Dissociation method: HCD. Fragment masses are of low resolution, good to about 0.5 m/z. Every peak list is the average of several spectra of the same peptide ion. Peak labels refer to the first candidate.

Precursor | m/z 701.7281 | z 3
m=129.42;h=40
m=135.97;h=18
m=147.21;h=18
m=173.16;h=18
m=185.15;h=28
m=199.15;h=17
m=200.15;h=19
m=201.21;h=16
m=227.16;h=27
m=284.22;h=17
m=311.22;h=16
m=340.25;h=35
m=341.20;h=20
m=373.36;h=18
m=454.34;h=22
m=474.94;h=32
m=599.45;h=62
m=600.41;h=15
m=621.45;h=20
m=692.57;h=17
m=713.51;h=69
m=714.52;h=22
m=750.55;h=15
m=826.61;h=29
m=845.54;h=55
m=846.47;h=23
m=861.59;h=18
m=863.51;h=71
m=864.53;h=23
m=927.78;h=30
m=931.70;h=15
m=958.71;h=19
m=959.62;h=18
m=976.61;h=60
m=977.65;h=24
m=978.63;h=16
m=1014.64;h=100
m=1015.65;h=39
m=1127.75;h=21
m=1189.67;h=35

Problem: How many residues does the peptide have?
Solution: Residue count: 18.

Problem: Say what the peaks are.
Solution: 1014.64 y9; 863.51 b7; 713.51 y6; 599.45 y5; 976.61 b8; 845.54 b7-H2O; 1015.65 y9 13C; 927.78 y8; 826.61 y7; 977.65 b8 13C; 864.53 b7 13C; 714.52 y6 13C; 1127.75 y10; 373.36 y3; 173.16 a2; 147.21 y1; 311.22 b3-H2O; 600.41 y5 13C

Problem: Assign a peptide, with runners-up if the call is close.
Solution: ISQYEKNILSTINPELLK (almost certain)